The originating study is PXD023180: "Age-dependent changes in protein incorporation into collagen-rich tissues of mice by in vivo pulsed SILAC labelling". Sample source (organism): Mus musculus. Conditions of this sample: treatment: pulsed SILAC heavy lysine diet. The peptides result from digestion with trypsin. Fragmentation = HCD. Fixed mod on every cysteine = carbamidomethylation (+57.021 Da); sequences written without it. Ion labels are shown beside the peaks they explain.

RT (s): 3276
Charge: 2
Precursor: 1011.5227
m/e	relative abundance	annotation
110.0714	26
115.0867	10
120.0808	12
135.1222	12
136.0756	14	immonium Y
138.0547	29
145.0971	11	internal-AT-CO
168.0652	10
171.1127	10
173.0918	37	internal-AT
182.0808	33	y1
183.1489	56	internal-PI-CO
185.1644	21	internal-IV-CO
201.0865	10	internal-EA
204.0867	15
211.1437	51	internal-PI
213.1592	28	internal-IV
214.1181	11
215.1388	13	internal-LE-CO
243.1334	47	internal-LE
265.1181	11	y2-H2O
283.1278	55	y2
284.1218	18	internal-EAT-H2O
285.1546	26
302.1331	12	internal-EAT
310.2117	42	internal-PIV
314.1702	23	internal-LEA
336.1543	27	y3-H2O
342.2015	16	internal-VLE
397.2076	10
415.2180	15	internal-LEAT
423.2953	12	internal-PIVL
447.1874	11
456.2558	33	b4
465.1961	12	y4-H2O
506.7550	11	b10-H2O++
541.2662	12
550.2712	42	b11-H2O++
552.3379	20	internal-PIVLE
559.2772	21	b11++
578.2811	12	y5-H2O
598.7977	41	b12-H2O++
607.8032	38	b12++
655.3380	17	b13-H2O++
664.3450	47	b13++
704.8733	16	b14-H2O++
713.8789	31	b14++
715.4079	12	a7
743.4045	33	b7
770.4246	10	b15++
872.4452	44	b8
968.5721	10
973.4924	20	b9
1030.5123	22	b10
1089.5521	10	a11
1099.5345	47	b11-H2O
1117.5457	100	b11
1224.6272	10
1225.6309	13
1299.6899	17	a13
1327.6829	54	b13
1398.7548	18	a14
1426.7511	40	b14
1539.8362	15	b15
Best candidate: RLADTSVETGSPIVLEATY
Confidence in the match: near certain, 99%
PTMs: none; Explained intensity: 85%; Cleavages seen: 12 of 18; From protein: Titin (Ttn, A2ASS6); Protein positions: 7820-7838; Species: Mus musculus; Order not fixed by the main ion series: R1-D4, T5-V7, E16-A17